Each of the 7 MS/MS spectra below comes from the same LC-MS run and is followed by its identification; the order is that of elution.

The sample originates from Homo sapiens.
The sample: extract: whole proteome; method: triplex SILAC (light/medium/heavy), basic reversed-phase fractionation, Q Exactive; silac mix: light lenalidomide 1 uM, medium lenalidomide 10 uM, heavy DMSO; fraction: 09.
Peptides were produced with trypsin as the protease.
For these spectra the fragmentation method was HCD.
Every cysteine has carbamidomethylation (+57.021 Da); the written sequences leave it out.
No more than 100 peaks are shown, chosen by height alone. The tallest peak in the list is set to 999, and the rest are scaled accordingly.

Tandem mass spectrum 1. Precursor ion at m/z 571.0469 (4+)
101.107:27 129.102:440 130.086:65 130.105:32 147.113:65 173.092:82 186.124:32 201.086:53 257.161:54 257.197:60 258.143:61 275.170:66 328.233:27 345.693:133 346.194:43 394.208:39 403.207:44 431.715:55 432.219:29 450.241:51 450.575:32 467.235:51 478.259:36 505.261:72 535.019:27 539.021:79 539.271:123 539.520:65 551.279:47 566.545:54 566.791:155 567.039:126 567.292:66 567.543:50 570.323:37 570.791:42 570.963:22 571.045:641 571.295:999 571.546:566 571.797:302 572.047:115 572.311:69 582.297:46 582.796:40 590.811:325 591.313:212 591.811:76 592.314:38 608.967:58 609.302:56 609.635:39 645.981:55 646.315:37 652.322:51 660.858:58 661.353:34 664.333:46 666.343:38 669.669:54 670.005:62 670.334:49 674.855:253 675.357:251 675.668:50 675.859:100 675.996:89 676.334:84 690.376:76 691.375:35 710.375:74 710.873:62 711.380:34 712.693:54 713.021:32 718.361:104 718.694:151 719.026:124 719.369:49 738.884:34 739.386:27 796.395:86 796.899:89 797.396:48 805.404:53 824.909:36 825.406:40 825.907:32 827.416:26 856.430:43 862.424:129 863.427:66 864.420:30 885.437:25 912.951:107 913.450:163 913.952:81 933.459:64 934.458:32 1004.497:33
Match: KKAEGGGGGGRPGAPAAGDGKTEQK
Est. probability: 0.99
Monoisotopic mass: 2280.1571 Da; Source protein: Heterogeneous nuclear ribonucleoprotein U (HNRNPU, Q00839); Residues: 214-238; Precursor neutral mass: 2280.158 Da; Residues whose order the peaks leave open: G8-R11, P12-A14, T22-E23
Fragment matches:
101.107  a1
129.102  b2 2+
130.086  y1-NH3
147.113  y1
173.092  int AE-CO
186.124  int GK
201.086  int AE
257.161  y2-H2O
257.197  b2
258.143  y2-NH3
275.170  y2
328.233  b3
345.693  y6 2+
346.194  y6 2+ iso1
394.208  b14 3+
403.207  y7 2+
431.715  y8 2+
432.219  y8 2+ iso1
450.241  b16 3+
450.575  b16 3+ iso1
467.235  y9 2+
478.259  b11 2+
505.261  y4
539.021  y24 4+
539.271  y24 4+ iso1
539.520  y24 4+ iso2
551.279  y11 2+
566.545  precursor-H2O 4+
566.791  precursor-NH3 4+
567.039  precursor-NH3 4+ iso1
567.292  precursor-NH3 4+ iso2
567.543  precursor-NH3 4+ iso3
571.045  precursor 4+
571.295  precursor 4+ iso1
571.546  precursor 4+ iso2
571.797  precursor 4+ iso3
582.297  b14-NH3 2+
582.796  b14-NH3 2+ iso1
590.811  b14 2+
591.313  b14 2+ iso1
591.811  b14 2+ iso2
592.314  b14 2+ iso3
608.967  y21 3+
609.302  y21 3+ iso1
609.635  y21 3+ iso2
666.343  b16-NH3 2+
669.669  b23 3+
670.005  b23 3+ iso1
670.334  b23 3+ iso2
674.855  b16 2+
675.357  b16 2+ iso1
675.668  y23 3+
675.859  b16 2+ iso2
675.996  y23 3+ iso1
676.334  y23 3+ iso2
690.376  y6
691.375  y6 iso1
710.375  b17 2+
710.873  b17 2+ iso1
711.380  b17 2+ iso2
718.361  y24 3+
718.694  y24 3+ iso1
719.026  y24 3+ iso2
738.884  b18 2+
739.386  b18 2+ iso1
796.395  b19 2+
796.899  b19 2+ iso1
797.396  b19 2+ iso2
805.404  y7
824.909  b20 2+
825.406  b20 2+ iso1
825.907  b20 2+ iso2
827.416  y18 2+
862.424  y8
863.427  y8 iso1
912.951  y21 2+
913.450  y21 2+ iso1
913.952  y21 2+ iso2
933.459  y9
934.458  y9 iso1
1004.497  y10

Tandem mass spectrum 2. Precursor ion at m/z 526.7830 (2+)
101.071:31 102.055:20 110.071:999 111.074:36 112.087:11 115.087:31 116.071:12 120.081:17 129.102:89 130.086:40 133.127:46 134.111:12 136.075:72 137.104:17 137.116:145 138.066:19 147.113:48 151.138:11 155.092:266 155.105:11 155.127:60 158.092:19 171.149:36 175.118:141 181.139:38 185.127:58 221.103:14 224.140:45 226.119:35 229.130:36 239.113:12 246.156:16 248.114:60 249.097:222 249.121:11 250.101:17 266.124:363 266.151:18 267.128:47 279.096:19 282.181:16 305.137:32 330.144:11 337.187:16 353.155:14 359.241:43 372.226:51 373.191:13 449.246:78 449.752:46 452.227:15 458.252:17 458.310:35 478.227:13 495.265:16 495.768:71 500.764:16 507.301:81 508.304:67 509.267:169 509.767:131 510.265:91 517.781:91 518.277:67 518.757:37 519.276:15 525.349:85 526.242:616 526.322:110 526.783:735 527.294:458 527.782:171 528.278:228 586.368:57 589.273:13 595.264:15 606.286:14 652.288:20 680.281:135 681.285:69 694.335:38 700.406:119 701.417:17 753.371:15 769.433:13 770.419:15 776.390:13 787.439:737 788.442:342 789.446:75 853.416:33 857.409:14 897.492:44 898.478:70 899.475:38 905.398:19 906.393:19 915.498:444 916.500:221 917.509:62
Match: HQSNGAVIAR
Est. probability: 0.99
Monoisotopic mass: 1051.5523 Da; Source protein: Phosphatidylinositol-3,5-bisphosphate 3-phosphatase MTMR3 (MTMR3, Q13615); Residues: 225-234; Precursor neutral mass: 1051.551 Da; Residues whose order the peaks leave open: G5-A6
Fragment matches:
101.071  imm(Q)
110.071  imm(H)
111.074  imm(H) iso1
112.087  imm(R-NH3)
158.092  y1-NH3
175.118  y1
185.127  int IA
229.130  y2-NH3
246.156  y2
248.114  b2-H2O
249.097  b2-NH3
250.101  b2-NH3 iso1
266.124  b2
267.128  b2 iso1
353.155  b3
359.241  y3
449.246  y9-H2O 2+
449.752  y9-H2O 2+ iso1
458.252  y9 2+
458.310  y4
517.781  precursor-H2O 2+
526.783  precursor 2+
586.368  y6
595.264  b6
694.335  b7
700.406  y7
769.433  y8-H2O
770.419  y8-NH3
787.439  y8
788.442  y8 iso1
789.446  y8 iso2
897.492  y9-H2O
898.478  y9-NH3
899.475  y9-NH3 iso1
915.498  y9
916.500  y9 iso1
917.509  y9 iso2

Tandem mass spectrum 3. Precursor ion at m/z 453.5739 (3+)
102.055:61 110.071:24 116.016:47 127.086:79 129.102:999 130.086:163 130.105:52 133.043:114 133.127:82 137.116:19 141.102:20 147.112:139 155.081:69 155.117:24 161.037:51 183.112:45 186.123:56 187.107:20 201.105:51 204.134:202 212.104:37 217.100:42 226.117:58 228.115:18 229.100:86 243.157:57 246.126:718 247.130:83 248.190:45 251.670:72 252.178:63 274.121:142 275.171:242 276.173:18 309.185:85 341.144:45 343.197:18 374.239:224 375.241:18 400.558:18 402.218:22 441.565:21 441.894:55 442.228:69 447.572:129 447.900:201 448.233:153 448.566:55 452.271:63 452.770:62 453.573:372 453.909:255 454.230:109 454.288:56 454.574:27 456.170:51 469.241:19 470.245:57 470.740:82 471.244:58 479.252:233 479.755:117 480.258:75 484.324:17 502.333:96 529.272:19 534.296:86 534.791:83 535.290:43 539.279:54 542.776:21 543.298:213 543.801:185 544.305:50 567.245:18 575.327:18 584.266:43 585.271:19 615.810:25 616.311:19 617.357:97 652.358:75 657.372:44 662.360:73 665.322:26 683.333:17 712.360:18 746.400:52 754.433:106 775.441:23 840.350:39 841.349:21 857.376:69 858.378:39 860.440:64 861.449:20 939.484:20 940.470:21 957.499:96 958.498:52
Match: CIKPNEDKVAGK
Est. probability: 0.99
Monoisotopic mass: 1357.7024 Da; Source protein: Unconventional myosin-Ig (MYO1G, B0I1T2); Residues: 601-612; Precursor neutral mass: 1357.700 Da; Residues whose order the peaks leave open: C1-I2
Fragment matches:
102.055  imm(E)
129.102  y1-H2O
130.086  y1-NH3
130.105  y1-H2O iso1
133.043  a1
147.112  y1
186.123  y2-H2O
187.107  y2-NH3
204.134  y2
212.104  int PN
243.157  y5-NH3 2+
246.126  a2
247.130  a2 iso1
251.670  y5 2+
274.121  b2
275.171  y3
276.173  y3 iso1
309.185  y6 2+
341.144  int PNE
343.197  int DKV
374.239  y4
375.241  y4 iso1
402.218  b3
447.572  precursor-H2O 3+
447.900  precursor-NH3 3+
448.233  precursor-NH3 3+ iso1
448.566  precursor-NH3 3+ iso2
453.573  precursor 3+
453.909  precursor 3+ iso1
456.170  int PNED
469.241  int KPNE
470.245  y9-H2O 2+
470.740  y9-NH3 2+
471.244  y9-NH3 2+ iso1
479.252  y9 2+
479.755  y9 2+ iso1
480.258  y9 2+ iso2
502.333  y5
534.296  y10-H2O 2+
534.791  y10-NH3 2+
535.290  y10-NH3 2+ iso1
542.776  b9 2+
543.298  y10 2+
543.801  y10 2+ iso1
544.305  y10 2+ iso2
584.266  int PNEDK
585.271  int PNEDK iso1
617.357  y6
683.333  int PNEDKV
746.400  y7
840.350  b7-NH3
841.349  b7-NH3 iso1
857.376  b7
858.378  b7 iso1
860.440  y8
861.449  y8 iso1
939.484  y9-H2O
940.470  y9-NH3
957.499  y9
958.498  y9 iso1

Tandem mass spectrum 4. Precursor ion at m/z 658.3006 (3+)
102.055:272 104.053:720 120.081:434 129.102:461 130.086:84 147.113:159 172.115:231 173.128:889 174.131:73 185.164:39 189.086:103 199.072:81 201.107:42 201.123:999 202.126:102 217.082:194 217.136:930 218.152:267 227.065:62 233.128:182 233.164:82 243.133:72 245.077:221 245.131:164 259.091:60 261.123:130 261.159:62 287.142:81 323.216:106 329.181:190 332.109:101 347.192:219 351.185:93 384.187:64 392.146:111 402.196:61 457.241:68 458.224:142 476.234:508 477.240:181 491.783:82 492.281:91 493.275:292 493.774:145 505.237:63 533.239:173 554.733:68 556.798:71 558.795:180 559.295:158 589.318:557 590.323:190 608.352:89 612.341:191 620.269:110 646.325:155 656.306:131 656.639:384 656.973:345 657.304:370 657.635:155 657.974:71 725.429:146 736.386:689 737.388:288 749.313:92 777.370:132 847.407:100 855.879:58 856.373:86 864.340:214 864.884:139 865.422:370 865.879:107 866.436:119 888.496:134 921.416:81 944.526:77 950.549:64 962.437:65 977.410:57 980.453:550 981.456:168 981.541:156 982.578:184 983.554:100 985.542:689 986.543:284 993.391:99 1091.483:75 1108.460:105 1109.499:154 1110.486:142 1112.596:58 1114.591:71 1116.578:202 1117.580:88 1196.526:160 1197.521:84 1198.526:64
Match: MIKEGSMSEDEFIEEAK
Est. probability: 0.99
Monoisotopic mass: 1971.8805 Da; Source protein: Tyrosine-protein kinase BTK (BTK, Q06187); Residues: 431-447; Precursor neutral mass: 1971.880 Da; Residues whose order the peaks leave open: K3-S6
Fragment matches:
102.055  imm(E)
104.053  imm(M)
120.081  imm(F)
129.102  y1-H2O
130.086  y1-NH3
147.113  y1
189.086  int SE-CO
199.072  int SE-H2O
201.123  y2-NH3
202.126  y2-NH3 iso1
217.082  int SE
217.136  a2
218.152  y2
227.065  int ED-H2O
233.164  int FI-CO
243.133  int IE
245.077  int ED
245.131  b2
259.091  int EE
261.159  int FI
329.181  y3-H2O
332.109  int SED
347.192  y3
392.146  int DEF
402.196  int KEGS
458.224  y4-H2O
476.234  y4
477.240  y4 iso1
554.733  b10 2+
589.318  y5
590.323  y5 iso1
646.325  b6
736.386  y6
737.388  y6 iso1
777.370  b7
855.879  y15-H2O 2+
856.373  y15-NH3 2+
864.884  y15 2+
865.422  y7
921.416  y16 2+
962.437  y8-H2O
980.453  y8
981.456  y8 iso1
1091.483  y9-H2O
1108.460  b10
1109.499  y9
1196.526  y10
1197.521  y10 iso1
1198.526  y10 iso2

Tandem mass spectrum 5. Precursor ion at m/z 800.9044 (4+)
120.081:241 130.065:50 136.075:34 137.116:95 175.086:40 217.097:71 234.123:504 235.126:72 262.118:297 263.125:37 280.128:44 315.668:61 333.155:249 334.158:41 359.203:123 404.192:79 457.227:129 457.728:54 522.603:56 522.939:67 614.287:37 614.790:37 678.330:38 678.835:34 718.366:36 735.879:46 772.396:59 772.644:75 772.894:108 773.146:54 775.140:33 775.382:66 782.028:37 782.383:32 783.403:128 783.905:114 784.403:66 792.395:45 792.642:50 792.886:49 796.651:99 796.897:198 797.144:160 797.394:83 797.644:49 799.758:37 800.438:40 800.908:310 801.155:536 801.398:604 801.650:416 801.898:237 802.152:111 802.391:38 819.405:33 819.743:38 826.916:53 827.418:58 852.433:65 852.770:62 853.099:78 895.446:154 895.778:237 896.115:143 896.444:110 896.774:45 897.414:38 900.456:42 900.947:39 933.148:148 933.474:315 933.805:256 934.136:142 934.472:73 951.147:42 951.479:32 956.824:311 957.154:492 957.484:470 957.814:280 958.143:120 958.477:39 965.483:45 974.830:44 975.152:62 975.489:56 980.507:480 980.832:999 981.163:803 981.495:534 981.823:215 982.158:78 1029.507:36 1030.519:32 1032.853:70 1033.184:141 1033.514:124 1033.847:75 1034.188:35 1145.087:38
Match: NFAALEVLREEEFSPLKNAEPADRDSPR
Est. probability: 0.99
Monoisotopic mass: 3199.5898 Da; Source protein: UDP-N-acetylhexosamine pyrophosphorylase-like protein 1 (UAP1L1, Q3KQV9); Residues: 394-421; Precursor neutral mass: 3199.588 Da; Residues whose order the peaks leave open: V7-E10, P15-L16, N18-E20, P21-D23, R24-D25, S26-R28
Fragment matches:
120.081  imm(F)
234.123  a2
235.126  a2 iso1
262.118  b2
315.668  y5 2+
333.155  b3
334.158  b3 iso1
359.203  y3
404.192  b4
457.227  y8 2+
457.728  y8 2+ iso1
522.603  y14 3+
522.939  y14 3+ iso1
614.287  y11 2+
614.790  y11 2+ iso1
678.330  y12 2+
678.835  y12 2+ iso1
772.396  y27 4+
772.644  y27 4+ iso1
772.894  y27 4+ iso2
773.146  y27 4+ iso3
783.403  y14 2+
783.905  y14 2+ iso1
784.403  y14 2+ iso2
796.651  precursor-NH3 4+
796.897  precursor-NH3 4+ iso1
797.144  precursor-NH3 4+ iso2
797.394  precursor-NH3 4+ iso3
800.908  precursor 4+
801.155  precursor 4+ iso1
826.916  y15 2+
827.418  y15 2+ iso1
852.433  y22 3+
852.770  y22 3+ iso1
853.099  y22 3+ iso2
895.446  y23 3+
895.778  y23 3+ iso1
896.115  y23 3+ iso2
896.444  y23 3+ iso3
900.456  y16 2+
933.148  y24 3+
933.474  y24 3+ iso1
933.805  y24 3+ iso2
934.136  y24 3+ iso3
956.824  y25 3+
957.154  y25 3+ iso1
957.484  y25 3+ iso2
957.814  y25 3+ iso3
980.507  y26 3+
1029.507  y18 2+

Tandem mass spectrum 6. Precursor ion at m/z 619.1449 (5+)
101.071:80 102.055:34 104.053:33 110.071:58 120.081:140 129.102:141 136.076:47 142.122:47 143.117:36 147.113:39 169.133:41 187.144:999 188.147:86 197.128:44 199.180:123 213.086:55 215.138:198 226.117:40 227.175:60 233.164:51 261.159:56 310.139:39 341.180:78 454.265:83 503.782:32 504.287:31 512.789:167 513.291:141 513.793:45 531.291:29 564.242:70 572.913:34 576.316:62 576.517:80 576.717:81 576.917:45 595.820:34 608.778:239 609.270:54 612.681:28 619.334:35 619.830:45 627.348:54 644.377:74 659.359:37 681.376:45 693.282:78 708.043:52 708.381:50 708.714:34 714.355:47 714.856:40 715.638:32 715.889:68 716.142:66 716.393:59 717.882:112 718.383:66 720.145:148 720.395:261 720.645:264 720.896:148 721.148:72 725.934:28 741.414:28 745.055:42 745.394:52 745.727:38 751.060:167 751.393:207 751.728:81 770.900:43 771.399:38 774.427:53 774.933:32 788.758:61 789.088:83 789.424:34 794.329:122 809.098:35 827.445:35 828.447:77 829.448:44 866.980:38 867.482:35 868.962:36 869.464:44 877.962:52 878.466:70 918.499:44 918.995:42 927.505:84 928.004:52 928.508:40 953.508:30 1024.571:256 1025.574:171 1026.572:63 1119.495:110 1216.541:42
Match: TIPDKIGSTSGAEAANKIITVPVFHLFHK
Est. probability: 0.90
Monoisotopic mass: 3090.6866 Da; Source protein: Dual E2 ubiquitin-conjugating enzyme/E3 ubiquitin-protein ligase BIRC6 (BIRC6, Q9NR09); Residues: 3942-3970; Precursor neutral mass: 3090.688 Da; Residues whose order the peaks leave open: T1-I2, P3-K17, I19-V21, H25-H28
Fragment matches:
102.055  imm(E)
110.071  imm(H)
120.081  imm(F)
129.102  y1-H2O
147.113  y1
187.144  a2
188.147  a2 iso1
197.128  b2-H2O
215.138  b2
341.180  int PDK
454.265  int IPDK
512.789  y8 2+
513.291  y8 2+ iso1
513.793  y8 2+ iso2
576.316  y27 5+
576.517  y27 5+ iso1
576.717  y27 5+ iso2
576.917  y27 5+ iso3
681.376  y5
725.934  y12 2+
828.447  y6
829.448  y6 iso1
868.962  b18-H2O 2+
869.464  b18-NH3 2+
877.962  b18 2+
878.466  b18 2+ iso1
927.505  y7
928.508  y7 iso1
1024.571  y8
1025.574  y8 iso1
1026.572  y8 iso2

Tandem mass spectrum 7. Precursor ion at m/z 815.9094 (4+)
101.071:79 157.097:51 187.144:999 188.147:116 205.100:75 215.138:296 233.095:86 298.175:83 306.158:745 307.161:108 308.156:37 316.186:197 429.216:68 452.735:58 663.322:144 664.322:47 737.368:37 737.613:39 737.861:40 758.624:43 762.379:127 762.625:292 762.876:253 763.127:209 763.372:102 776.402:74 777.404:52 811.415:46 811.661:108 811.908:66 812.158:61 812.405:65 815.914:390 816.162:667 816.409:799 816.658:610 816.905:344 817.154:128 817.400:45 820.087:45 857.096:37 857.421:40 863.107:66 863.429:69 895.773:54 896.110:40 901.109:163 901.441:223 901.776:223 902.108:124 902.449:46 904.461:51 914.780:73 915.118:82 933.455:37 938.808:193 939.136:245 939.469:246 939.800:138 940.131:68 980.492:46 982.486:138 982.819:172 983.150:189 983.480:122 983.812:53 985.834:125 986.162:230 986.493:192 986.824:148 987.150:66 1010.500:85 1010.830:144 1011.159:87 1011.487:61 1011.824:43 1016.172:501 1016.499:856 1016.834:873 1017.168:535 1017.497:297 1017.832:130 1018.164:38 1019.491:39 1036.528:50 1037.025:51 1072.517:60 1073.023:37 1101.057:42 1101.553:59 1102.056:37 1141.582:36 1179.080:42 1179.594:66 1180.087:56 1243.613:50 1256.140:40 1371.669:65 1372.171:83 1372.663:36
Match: TITMLDEQKEQLNRIEEGLDQINKDMR
Est. probability: 0.99
Monoisotopic mass: 3259.6177 Da; Source protein: Synaptosomal-associated protein 23 (SNAP23, O00161); Residues: 41-67; Precursor neutral mass: 3259.608 Da; Residues whose order the peaks leave open: T1-I2, D6-K9, E10-E17, G18-L19, N23-D25, M26-R27
Fragment matches:
101.071  imm(Q)
187.144  a2
188.147  a2 iso1
205.100  int TM-CO
215.138  b2
233.095  int TM
298.175  b3-H2O
306.158  y2
307.161  y2 iso1
316.186  b3
429.216  b4-H2O
452.735  y7 2+
663.322  y5
664.322  y5 iso1
762.379  y25 4+
762.625  y25 4+ iso1
762.876  y25 4+ iso2
763.127  y25 4+ iso3
776.402  y6
777.404  y6 iso1
811.415  precursor-H2O 4+
811.661  precursor-NH3 4+
811.908  precursor-NH3 4+ iso1
812.158  precursor-NH3 4+ iso2
812.405  precursor-NH3 4+ iso3
815.914  precursor 4+
816.162  precursor 4+ iso1
816.409  precursor 4+ iso2
816.658  precursor 4+ iso3
901.109  y22 3+
901.441  y22 3+ iso1
901.776  y22 3+ iso2
902.108  y22 3+ iso3
904.461  y7
938.808  y23 3+
939.136  y23 3+ iso1
939.469  y23 3+ iso2
939.800  y23 3+ iso3
982.486  y24 3+
982.819  y24 3+ iso1
983.150  y24 3+ iso2
983.480  y24 3+ iso3
985.834  b25 3+
986.162  b25 3+ iso1
986.493  b25 3+ iso2
986.824  b25 3+ iso3
1016.172  y25 3+
1016.499  y25 3+ iso1
1016.834  y25 3+ iso2
1017.168  y25 3+ iso3
1019.491  y8
1036.528  b17 2+
1037.025  b17 2+ iso1
1101.057  y18 2+
1101.553  y18 2+ iso1
1102.056  y18 2+ iso2
1179.080  b20 2+